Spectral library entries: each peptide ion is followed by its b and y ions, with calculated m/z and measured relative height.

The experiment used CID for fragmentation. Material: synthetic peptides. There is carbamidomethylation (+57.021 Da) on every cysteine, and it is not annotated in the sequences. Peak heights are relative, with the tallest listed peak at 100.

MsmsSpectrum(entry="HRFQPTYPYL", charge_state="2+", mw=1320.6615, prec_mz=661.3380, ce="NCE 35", ions=[(294.167, 7, "b2"), (295.165, 10, "y2"), (384.201, 5, "b6++"), (392.218, 49, "y3"), (441.236, 25, "b3"), (465.733, 21, "b7++"), (514.259, 26, "b8++"), (555.281, 14, "y4"), (569.294, 49, "b4"), (595.791, 59, "b9++"), (666.347, 1, "b5"), (753.382, 33, "y6"), (767.395, 7, "b6"), (881.440, 1, "y7"), (930.458, 100, "b7"), (1027.511, 1, "b8"), (1028.509, 4, "y8"), (1184.610, 1, "y9"), (1190.574, 1, "b9")])

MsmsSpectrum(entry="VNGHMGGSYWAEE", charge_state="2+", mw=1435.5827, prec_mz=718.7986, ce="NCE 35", ions=[(214.119, 1, "b2"), (271.140, 1, "b3"), (277.103, 10, "y2"), (298.634, 1, "b6++"), (327.145, 2, "b7++"), (348.140, 10, "y3"), (408.199, 3, "b4"), (452.193, 1, "b9++"), (534.219, 19, "y4"), (539.240, 10, "b5"), (545.232, 8, "b10++"), (580.751, 19, "b11++"), (596.261, 18, "b6"), (612.243, 5, "y11++"), (645.272, 100, "b12++"), (653.282, 7, "b7"), (669.264, 6, "y12++"), (697.283, 11, "y5"), (740.314, 7, "b8"), (784.315, 3, "y6"), (841.336, 3, "y7"), (898.358, 5, "y8"), (903.378, 29, "b9"), (1029.398, 4, "y9"), (1089.457, 51, "b10"), (1160.494, 52, "b11"), (1166.457, 1, "y10"), (1223.479, 8, "y11"), (1289.537, 5, "b12"), (1337.521, 1, "y12")])

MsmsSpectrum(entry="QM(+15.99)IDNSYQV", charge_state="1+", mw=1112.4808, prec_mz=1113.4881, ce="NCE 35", ions=[(389.185, 4, "b3"), (409.208, 8, "y3"), (496.240, 3, "y4"), (504.212, 11, "b4"), (610.283, 9, "y5"), (618.255, 19, "b5"), (705.287, 17, "b6"), (725.310, 17, "y6"), (838.394, 40, "y7"), (868.351, 47, "b7"), (985.430, 5, "y8"), (996.409, 100, "b8")])

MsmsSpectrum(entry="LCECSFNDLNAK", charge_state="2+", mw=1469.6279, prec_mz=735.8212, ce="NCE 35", ions=[(218.150, 4, "y2"), (274.122, 26, "b2"), (332.193, 16, "y3"), (403.165, 16, "b3"), (411.211, 1, "y7++"), (445.277, 17, "y4"), (534.743, 1, "y9++"), (560.304, 20, "y5"), (563.195, 14, "b4"), (599.264, 3, "y10++"), (650.227, 4, "b5"), (674.347, 36, "y6"), (679.279, 42, "y11++"), (797.296, 10, "b6"), (821.415, 28, "y7"), (908.447, 50, "y8"), (911.339, 7, "b7"), (1026.366, 14, "b8"), (1068.478, 52, "y9"), (1139.450, 10, "b9"), (1197.521, 100, "y10"), (1253.493, 6, "b10"), (1324.530, 8, "b11"), (1357.551, 1, "y11")])

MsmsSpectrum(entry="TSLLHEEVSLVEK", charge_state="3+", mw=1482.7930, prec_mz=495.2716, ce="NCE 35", ions=[(147.113, 1, "y1"), (188.116, 1, "y3++"), (189.087, 7, "b2"), (244.658, 1, "y4++"), (276.155, 1, "y2"), (288.174, 1, "y5++"), (302.171, 1, "b3"), (337.708, 1, "y6++"), (341.182, 2, "b6++"), (375.224, 5, "y3"), (402.229, 4, "y7++"), (405.703, 2, "b7++"), (415.255, 1, "b4"), (455.237, 2, "b8++"), (466.750, 4, "y8++"), (488.308, 3, "y4"), (498.753, 1, "b9++"), (535.280, 7, "y9++"), (552.314, 1, "b5"), (555.295, 1, "b10++"), (575.340, 8, "y5"), (591.822, 16, "y10++"), (604.830, 1, "b11++"), (648.364, 100, "y11++"), (669.351, 2, "b12++"), (674.408, 3, "y6"), (681.357, 1, "b6"), (691.880, 30, "y12++"), (803.451, 2, "y7"), (810.399, 2, "b7"), (909.468, 1, "b8"), (932.494, 1, "y8"), (996.500, 1, "b9"), (1069.552, 1, "y9"), (1109.584, 1, "b10")])

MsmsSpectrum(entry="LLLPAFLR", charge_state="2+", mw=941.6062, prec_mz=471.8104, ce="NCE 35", ions=[(175.119, 1, "y1"), (227.175, 49, "b2"), (253.658, 1, "y4++"), (288.203, 1, "y2"), (302.184, 4, "y5++"), (340.259, 45, "b3"), (358.726, 33, "y6++"), (415.268, 1, "y7++"), (435.271, 1, "y3"), (437.312, 1, "b4"), (506.309, 1, "y4"), (508.349, 1, "b5"), (603.361, 100, "y5"), (655.418, 1, "b6"), (716.445, 47, "y6"), (768.502, 1, "b7"), (829.529, 1, "y7")])

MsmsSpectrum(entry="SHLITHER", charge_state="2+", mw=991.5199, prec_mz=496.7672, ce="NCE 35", ions=[(175.119, 23, "y1"), (225.098, 57, "b2"), (226.137, 11, "b4++"), (304.162, 10, "y2"), (328.180, 2, "y5++"), (338.182, 71, "b3"), (345.190, 6, "b6++"), (441.220, 16, "y3"), (451.266, 32, "b4"), (453.251, 28, "y7++"), (542.268, 66, "y4"), (552.314, 8, "b5"), (655.352, 98, "y5"), (689.373, 8, "b6"), (768.436, 100, "y6"), (818.416, 20, "b7"), (905.495, 1, "y7")])

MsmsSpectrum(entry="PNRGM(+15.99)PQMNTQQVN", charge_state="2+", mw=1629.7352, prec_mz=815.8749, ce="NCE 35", ions=[(360.188, 1, "y3"), (368.204, 5, "b3"), (425.226, 2, "b4"), (488.246, 1, "y4"), (521.732, 4, "b9++"), (572.255, 23, "b10++"), (572.261, 23, "b5"), (589.294, 9, "y5"), (636.285, 10, "b11++"), (669.314, 11, "b6"), (700.314, 24, "b12++"), (703.337, 6, "y6"), (710.327, 5, "y12++"), (749.848, 35, "b13++"), (767.348, 12, "y13++"), (797.372, 100, "b7"), (834.377, 4, "y7"), (928.413, 6, "b8"), (1042.456, 11, "b9"), (1059.489, 8, "y9"), (1143.503, 6, "b10"), (1206.524, 1, "y10"), (1271.562, 9, "b11")])

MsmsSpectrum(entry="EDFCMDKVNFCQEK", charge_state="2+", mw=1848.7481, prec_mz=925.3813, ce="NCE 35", ions=[(276.155, 1, "y2"), (392.145, 2, "b3"), (404.214, 2, "y3"), (462.716, 1, "y7++"), (513.207, 1, "b8++"), (526.763, 1, "y8++"), (552.176, 2, "b4"), (564.245, 11, "y4"), (570.228, 1, "b9++"), (584.277, 1, "y9++"), (643.763, 1, "b10++"), (649.797, 2, "y10++"), (683.216, 3, "b5"), (711.313, 14, "y5"), (723.778, 1, "b11++"), (729.812, 12, "y11++"), (787.807, 1, "b12++"), (798.243, 6, "b6"), (803.347, 100, "y12++"), (825.356, 39, "y6"), (852.329, 3, "b13++"), (860.860, 11, "y13++"), (924.424, 1, "y7"), (926.338, 1, "b7"), (1025.407, 14, "b8"), (1052.519, 25, "y8"), (1139.450, 5, "b9"), (1167.546, 17, "y9"), (1286.518, 6, "b10"), (1298.587, 11, "y10"), (1446.549, 2, "b11"), (1458.617, 2, "y11"), (1574.607, 2, "b12"), (1605.686, 1, "y12"), (1703.650, 3, "b13"), (1720.713, 1, "y13")])

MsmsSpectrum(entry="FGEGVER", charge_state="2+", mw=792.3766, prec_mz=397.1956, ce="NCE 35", ions=[(175.119, 12, "y1"), (205.097, 64, "b2"), (230.629, 1, "y4++"), (295.151, 3, "y5++"), (304.162, 28, "y2"), (323.661, 1, "y6++"), (334.140, 40, "b3"), (391.161, 4, "b4"), (403.230, 7, "y3"), (460.251, 100, "y4"), (490.230, 7, "b5"), (589.294, 81, "y5"), (619.272, 4, "b6"), (646.315, 59, "y6")])